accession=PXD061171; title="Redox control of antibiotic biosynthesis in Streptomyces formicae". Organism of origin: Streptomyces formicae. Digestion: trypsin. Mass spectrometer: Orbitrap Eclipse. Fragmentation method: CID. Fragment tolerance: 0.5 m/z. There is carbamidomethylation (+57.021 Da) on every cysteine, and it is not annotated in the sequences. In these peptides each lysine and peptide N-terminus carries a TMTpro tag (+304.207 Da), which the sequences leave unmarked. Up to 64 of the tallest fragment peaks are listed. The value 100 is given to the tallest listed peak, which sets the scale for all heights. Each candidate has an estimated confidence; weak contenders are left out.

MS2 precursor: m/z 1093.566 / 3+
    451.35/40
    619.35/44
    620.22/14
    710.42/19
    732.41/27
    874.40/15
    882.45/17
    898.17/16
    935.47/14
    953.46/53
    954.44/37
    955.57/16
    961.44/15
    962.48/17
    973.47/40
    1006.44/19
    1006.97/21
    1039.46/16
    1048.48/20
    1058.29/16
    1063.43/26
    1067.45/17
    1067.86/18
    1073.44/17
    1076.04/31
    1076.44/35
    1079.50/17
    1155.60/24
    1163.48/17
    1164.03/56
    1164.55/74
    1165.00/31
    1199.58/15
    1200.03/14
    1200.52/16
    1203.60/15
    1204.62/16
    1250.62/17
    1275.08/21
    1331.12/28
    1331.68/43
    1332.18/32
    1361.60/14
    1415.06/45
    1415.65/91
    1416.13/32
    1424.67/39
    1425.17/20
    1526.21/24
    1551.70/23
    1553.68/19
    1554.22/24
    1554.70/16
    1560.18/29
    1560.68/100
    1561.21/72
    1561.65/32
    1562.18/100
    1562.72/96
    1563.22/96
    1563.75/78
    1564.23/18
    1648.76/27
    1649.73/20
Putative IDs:
  QADITQEISEIVGGTAALSDATAGSDK + a sodium ion in place of a proton (+21.982 Da) (site open) | 40%
  anything else | 60%
Measured neutral mass: 3277.676 Da
Peak annotations: 451.35 is y1 | 619.35 is b3 | 620.22 is b3 M+1 | 710.42 is y4 | 732.41 is b4 | 874.40 is y16^2 | 882.45 is y6 | 935.47 is y7-18 | 953.46 is y7 | 954.44 is y7 M+1 | 961.44 is b6 | 1073.44 is y8-17 or b7-17 | 1164.03 is b20^2 | 1199.58 is b21^2 | 1203.60 is b8 | 1331.12 is y24^2 | 1361.60 is y11 | 1415.06 is b26^2